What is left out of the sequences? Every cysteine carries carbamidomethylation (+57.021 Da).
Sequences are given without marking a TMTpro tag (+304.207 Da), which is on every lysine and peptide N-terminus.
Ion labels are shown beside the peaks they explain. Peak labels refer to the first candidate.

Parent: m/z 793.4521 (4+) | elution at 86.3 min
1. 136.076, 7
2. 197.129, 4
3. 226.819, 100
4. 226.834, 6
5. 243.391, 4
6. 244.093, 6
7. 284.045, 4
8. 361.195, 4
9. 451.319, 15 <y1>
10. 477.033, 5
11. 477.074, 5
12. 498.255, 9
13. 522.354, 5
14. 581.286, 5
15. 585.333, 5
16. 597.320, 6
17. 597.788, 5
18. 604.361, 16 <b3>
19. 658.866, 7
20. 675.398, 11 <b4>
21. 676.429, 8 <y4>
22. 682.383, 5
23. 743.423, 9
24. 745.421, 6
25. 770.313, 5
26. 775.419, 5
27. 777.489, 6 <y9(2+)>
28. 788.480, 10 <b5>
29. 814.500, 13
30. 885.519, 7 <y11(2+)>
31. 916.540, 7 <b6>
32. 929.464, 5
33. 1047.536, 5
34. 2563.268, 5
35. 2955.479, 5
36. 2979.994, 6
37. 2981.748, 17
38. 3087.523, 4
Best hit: LDAALQDEVAASEGFLKQPAGK, strong, 90%
Elemental formula: C123[13C]21H235N29[15N]6O43
Calculated mass: 3169.7805 Da
Precursor mass error: -0.4 ppm
Cleavages seen: 8 of 21
Residues the ladder does not order: L1-A3, D7-A11, S12-E13, G14-Q18, P19-G21

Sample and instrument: The protein sample was treated with trypsin for digestion. Note that the instrument was Orbitrap Fusion Lumos.